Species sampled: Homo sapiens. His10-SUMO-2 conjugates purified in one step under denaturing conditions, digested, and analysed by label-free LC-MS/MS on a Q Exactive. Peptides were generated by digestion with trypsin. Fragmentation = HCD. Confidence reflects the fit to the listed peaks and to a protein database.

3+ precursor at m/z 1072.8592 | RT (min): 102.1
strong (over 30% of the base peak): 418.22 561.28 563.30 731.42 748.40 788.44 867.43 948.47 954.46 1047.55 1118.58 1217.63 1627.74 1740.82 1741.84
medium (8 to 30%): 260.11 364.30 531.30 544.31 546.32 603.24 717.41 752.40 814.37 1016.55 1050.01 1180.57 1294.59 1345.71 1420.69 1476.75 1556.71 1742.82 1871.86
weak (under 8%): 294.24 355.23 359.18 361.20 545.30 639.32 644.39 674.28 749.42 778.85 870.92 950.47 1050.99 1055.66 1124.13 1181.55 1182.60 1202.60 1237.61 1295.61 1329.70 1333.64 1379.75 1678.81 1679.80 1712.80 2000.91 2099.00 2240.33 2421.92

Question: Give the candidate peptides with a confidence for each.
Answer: (pyro)-QRISGNLDSPEGGFDAIMQVAVC(cam)GSLIGWR
Confidence: 0.99

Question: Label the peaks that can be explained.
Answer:
m/z 361.20: y2
m/z 418.22: y3
m/z 531.30: y4
m/z 644.39: y5
m/z 731.42: y6
m/z 788.44: y7
m/z 948.47: y8
m/z 1047.55: y9
m/z 1118.58: y10
m/z 1217.63: y11
m/z 1345.71: y12
m/z 1476.75: y13
m/z 639.32: b6
m/z 752.40: b7
m/z 867.43: b8
m/z 954.46: b9
m/z 1180.57: b11
m/z 1294.59: b13
m/z 1556.71: b15
m/z 778.85: b15²⁺
m/z 1627.74: b16
m/z 814.37: b16²⁺
m/z 1740.82: b17
m/z 870.92: b17²⁺
m/z 1871.86: b18
m/z 2099.00: b20
m/z 1050.01: b20²⁺
m/z 260.11: int(MQ)
m/z 359.18: int(MQV)
m/z 603.24: int(PEGGFD)

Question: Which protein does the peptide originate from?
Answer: Integrin beta-1 (ITGB1, P05556), residues 239 to 268.

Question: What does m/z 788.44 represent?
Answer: The peak at m/z 788.44 is the ion y7, which here means the last 7 residues (GSLIGWR), charge 1+.

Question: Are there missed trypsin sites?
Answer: The missed-cleavage count is 1, with no cut after R2.